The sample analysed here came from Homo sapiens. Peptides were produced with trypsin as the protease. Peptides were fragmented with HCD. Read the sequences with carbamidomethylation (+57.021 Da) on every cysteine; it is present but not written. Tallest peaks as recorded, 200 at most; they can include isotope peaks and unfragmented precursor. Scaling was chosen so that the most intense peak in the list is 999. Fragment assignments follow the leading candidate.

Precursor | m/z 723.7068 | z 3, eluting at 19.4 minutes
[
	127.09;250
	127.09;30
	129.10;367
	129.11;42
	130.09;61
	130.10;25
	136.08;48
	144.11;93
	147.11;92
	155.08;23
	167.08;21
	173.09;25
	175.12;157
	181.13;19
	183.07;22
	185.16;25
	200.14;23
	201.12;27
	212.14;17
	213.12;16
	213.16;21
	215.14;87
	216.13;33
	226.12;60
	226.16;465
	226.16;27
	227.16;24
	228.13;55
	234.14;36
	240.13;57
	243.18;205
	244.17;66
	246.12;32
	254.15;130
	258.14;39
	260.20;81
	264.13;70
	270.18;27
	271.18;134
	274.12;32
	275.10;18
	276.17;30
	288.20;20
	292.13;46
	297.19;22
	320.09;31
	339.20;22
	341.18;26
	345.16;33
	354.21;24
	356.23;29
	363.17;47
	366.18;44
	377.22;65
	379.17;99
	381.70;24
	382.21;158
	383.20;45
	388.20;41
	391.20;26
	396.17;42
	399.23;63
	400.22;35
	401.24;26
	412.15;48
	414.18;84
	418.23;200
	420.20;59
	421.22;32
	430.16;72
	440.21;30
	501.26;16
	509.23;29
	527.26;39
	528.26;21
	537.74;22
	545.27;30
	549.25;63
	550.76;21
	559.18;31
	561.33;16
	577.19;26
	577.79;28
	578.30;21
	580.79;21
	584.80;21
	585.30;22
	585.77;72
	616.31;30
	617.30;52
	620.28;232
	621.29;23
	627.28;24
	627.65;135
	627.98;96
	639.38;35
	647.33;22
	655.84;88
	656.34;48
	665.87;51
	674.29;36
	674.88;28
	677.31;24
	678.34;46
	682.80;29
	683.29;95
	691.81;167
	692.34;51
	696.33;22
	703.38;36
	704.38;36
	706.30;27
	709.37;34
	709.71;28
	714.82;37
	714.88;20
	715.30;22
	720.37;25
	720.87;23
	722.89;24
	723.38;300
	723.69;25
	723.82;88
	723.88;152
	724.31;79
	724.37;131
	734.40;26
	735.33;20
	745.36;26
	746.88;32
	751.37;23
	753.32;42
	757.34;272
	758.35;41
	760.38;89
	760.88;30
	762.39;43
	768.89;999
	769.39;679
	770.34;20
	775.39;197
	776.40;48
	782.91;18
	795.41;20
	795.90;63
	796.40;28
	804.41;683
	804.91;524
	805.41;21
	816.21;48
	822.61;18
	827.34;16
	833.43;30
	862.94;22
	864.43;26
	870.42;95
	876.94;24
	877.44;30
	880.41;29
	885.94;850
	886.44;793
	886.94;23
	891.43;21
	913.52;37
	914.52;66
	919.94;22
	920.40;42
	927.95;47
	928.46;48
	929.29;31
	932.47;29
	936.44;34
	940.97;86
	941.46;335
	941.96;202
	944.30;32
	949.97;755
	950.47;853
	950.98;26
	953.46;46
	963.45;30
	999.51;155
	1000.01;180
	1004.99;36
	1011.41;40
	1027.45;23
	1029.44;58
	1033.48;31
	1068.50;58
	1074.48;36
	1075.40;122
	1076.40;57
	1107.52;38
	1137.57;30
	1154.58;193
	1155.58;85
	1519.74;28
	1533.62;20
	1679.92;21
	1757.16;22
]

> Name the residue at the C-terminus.
Arginine, written R.

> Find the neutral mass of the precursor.
2168.099 Da, which is the difference m/z − 1.00728 multiplied by 3.

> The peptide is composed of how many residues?
It has 19 residues.

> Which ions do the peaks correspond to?
y1 +R (175.12), y2 +T (276.17), y3 +T (377.22), y6 +TAE (678.34), y7 +P (775.39), y7++ (388.20), y11 (1154.58), y11++ (577.79), y12++ +R (655.84), y13++ +E (720.37), y14++ +P (768.89), y15++ +A (804.41), y16++ +Y (885.94), y17++ +Q (949.97), y18++ +V (999.51), b2 +[Carbamyl]-KV (271.18), b3 +Q (399.23), b10++ (585.30), y12-NH3++ (647.33), y14-NH3 (1519.74), y14-NH3++ (760.38), y15-H2O++ (795.41), y15-NH3++ (795.90), y16-H2O++ (876.94), y16-NH3++ (877.44), y17-H2O++ (940.97), y17-NH3++ (941.46), b2-NH3 (254.15), b2-H2O++ (127.09), b3-NH3 (382.21), b4-NH3 (545.27), b5-NH3 (616.31), b7-H2O++ (421.22), a1 (144.11), a2 (243.18), int PG (155.08), int TA (173.09), int VQ-CO (200.14), int PQ (226.12), int VQ (228.13), int QY-CO (264.13), int QY (292.13), int QYA (363.17), int PER (383.20), int VQY (391.20), int PGPQPT (578.30), immonium Y (136.08), y12++ 13C (656.34), y13++ 13C (720.87), y14-NH3++ 13C (760.88), y14++ 13C (769.39), y7 13C (776.40), y15-NH3++ 13C (796.40), y15++ 13C (804.91), y15++ 13C2 (805.41), y16++ 13C (886.44), y16++ 13C2 (886.94), y17-NH3++ 13C (941.96), y17++ 13C (950.47), y17++ 13C2 (950.98), y18++ 13C (1000.01), y11 13C (1155.58)

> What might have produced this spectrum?
[Carbamyl]-KVQYAPERPGPQPTAETTR (0.90); else K[Carbamyl]VQYAPERPGPQPTAETTR (0.10)
Positional isomers that this scan does not fully resolve.

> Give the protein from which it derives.
Beta-arrestin-1 (ARRB1, P49407), residues 170 to 188.

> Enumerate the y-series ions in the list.
y1, y2, y3, y6, y7, y11, y12, y13, y14, y15, y16, y17 and y18.

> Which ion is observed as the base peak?
You are looking at y14++ at m/z 768.89, which corresponds to the last 14 residues (PERPGPQPTAETTR), charge 2+.